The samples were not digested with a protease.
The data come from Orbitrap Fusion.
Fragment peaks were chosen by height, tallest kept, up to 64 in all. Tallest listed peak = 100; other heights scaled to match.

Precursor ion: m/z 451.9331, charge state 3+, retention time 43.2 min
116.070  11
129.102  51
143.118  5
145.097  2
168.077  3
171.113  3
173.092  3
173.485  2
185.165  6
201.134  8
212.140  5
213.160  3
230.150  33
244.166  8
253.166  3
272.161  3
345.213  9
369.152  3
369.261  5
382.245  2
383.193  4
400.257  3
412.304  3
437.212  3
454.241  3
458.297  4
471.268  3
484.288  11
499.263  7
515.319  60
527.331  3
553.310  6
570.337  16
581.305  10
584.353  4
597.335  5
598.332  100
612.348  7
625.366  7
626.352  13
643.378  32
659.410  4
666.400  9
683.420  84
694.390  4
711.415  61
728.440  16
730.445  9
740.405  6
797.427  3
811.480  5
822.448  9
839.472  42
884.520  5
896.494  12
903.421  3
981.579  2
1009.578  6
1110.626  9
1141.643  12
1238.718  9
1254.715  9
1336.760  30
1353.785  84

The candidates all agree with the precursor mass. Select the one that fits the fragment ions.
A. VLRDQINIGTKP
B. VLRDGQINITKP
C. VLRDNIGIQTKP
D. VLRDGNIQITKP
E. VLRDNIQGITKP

E, peptide VLRDNIQGITKP.

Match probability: 99%
Interpreted peaks:
b5+ 598.332
parent+ 1353.785
a6+ 683.420
b6+ 711.415
y5+ 515.319
b7+ 839.472
internal TK 230.150
y6+ 643.378
a5+ 570.337
y6-NH3+ 626.352
y10+ 1141.643
b8+ 896.494
y1+ 116.070
b4+ 484.288
b5-NH3+ 581.305
b11+ 1238.718
y11+ 1254.715
b10+ 1110.626
b7-NH3+ 822.448
y3+ 345.213
y2+ 244.166
internal LRDN 499.263
y6-H2O+ 625.366
a2+ 185.165
b9+ 1009.578
internal TK-H2O 212.140
b3+ 369.261
a7+ 811.480
internal GI-CO 143.118
y4+ 458.297
b6-NH3+ 694.390
internal GITK 400.257
internal GIT 272.161
b2+ 213.160
internal GI 171.113
a9+ 981.579